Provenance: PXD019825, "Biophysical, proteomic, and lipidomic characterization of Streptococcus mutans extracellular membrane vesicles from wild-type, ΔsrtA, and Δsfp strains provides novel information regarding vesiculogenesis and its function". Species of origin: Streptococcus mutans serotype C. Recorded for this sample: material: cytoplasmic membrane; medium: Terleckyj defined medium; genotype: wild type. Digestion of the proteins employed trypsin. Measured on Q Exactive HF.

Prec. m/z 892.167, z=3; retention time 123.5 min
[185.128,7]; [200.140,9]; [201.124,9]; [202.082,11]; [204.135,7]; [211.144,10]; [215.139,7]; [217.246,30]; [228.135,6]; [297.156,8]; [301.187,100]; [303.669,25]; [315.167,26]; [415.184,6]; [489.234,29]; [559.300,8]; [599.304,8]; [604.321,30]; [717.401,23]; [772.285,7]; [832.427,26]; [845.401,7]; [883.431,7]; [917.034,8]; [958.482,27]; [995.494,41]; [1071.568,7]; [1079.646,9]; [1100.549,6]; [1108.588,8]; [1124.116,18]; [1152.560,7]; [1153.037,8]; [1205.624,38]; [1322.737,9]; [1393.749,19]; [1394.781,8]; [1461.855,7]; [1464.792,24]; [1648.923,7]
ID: ISNLADDLALALAAQDVRIEAPIPGK
Posterior probability: 0.90
Modified residues: none; Formula: C118H200N32O38; Bond coverage: 10 of 25; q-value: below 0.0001; Protein match: DNA translocase FtsK (ftsK, Q8DSX7); Location: 384-409; Taxon: Streptococcus mutans; Observed mass: 2673.479 Da; Residues whose order the peaks leave open: I1-S2, A5-L8, A9-L10, A11-L12, Q15-D16, V17-I23, G25-K26
Fragment annotation:
ion	m/z
b2	201.12
y2	204.14
b3-H2O	297.16
y3	301.19
b3	315.17
LADD internal	415.18
y18++	917.03
y10	1079.65
y22++	1124.12
y12	1322.74
y14	1464.79
y16	1648.92
Likely interfering peptide: KVPEDFEIITSNDSTIALYTRPNMTSISQPIYDLGAVAMR (5+, m/z 892.25): y6 604.32, y7 717.40, y8 832.43, b7 845.40, b8 958.48, y9 995.49, b9 1071.57, y11 1205.62